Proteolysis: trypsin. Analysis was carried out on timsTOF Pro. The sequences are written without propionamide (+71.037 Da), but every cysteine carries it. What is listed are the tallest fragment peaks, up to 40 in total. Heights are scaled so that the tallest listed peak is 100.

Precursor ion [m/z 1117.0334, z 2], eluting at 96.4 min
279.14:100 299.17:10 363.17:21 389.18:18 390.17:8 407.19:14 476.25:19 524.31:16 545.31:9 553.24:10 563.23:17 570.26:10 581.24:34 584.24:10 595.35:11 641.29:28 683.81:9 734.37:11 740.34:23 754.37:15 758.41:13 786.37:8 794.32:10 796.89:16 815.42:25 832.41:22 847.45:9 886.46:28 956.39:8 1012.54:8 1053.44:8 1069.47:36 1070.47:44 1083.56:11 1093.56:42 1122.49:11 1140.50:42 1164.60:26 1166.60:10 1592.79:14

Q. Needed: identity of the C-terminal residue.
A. Tyrosine [Y].

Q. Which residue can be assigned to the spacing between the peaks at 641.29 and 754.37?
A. Subtraction gives 113.08, which matches the residue mass of leucine or isoleucine (L/I) (113.08).

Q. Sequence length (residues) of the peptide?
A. 19 amino acid residues.

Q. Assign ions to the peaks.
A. {"279.14": "y2", "407.19": "y3", "570.26": "y4", "641.29": "y5", "754.37": "y6", "1093.56": "y9", "1164.60": "y10", "581.24": "b5", "956.39": "b8", "1069.47": "b9", "1140.50": "b10", "1592.79": "b14", "389.18": "y3-H2O", "390.17": "y3-NH3", "553.24": "y4-NH3", "563.23": "b5-H2O", "1122.49": "b10-H2O", "363.17": "int. AYQ", "476.25": "int. IAYQ", "524.31": "int. PEIIA", "1070.47": "b9 M+1"}

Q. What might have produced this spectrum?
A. TFCGTPDYIAPEIIAYQPY
Match confidence: confident, 99%
Competing matches: none

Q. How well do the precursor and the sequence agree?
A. Error in ppm: +3.3 (calculated m/z 1117.0297).

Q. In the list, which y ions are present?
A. y2, y3, y4, y5, y6, y9 and y10.

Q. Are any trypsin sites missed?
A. No.